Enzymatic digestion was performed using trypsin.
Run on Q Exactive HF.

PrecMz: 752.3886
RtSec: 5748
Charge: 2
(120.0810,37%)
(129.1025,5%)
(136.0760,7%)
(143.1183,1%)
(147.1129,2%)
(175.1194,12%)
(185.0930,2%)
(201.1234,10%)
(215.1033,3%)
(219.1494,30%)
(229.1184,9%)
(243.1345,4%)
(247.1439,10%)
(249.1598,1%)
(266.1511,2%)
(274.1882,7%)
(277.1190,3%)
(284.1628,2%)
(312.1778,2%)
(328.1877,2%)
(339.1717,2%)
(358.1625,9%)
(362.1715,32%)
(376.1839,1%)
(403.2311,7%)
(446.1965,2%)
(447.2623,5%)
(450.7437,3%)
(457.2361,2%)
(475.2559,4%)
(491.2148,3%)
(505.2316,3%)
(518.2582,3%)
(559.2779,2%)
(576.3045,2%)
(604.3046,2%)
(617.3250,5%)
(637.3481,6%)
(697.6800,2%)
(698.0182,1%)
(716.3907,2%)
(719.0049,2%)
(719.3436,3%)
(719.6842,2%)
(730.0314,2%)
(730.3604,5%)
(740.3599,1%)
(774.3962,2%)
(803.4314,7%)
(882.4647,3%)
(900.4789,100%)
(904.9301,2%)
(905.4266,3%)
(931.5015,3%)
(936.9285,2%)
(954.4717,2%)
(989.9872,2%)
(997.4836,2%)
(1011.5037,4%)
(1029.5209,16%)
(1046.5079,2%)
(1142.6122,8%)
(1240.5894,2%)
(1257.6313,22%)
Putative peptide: FVDLEPSVVDEVR (confidence 99%)
PTMs: none; Molecular formula: C67H106N16O23; Error: +0.6 ppm; Cleavages seen: 11 of 12; Peptide ends: one end was not made by the enzyme
Peak annotations:
900.4789 y_8
120.0810 imm F
362.1715 b_3
219.1494 a_2
1257.6313 y_11
1029.5209 y_9
175.1194 y_1
201.1234 internal DL-CO
247.1439 b_2
229.1184 internal DL
358.1625 internal DLE
1142.6122 y_10
403.2311 y_3
803.4314 y_7
274.1882 y_2
447.2623 a_4
617.3250 y_5
1011.5037 y_9-H2O
475.2559 b_4
243.1345 internal LE
882.4647 y_8-H2O
450.7437 y_8 2+
518.2582 y_4
215.1033 internal VD
328.1877 internal VDL
185.0930 internal PS
604.3046 b_5
716.3907 y_6
284.1628 internal PSV
266.1511 internal PSV-H2O
576.3045 a_5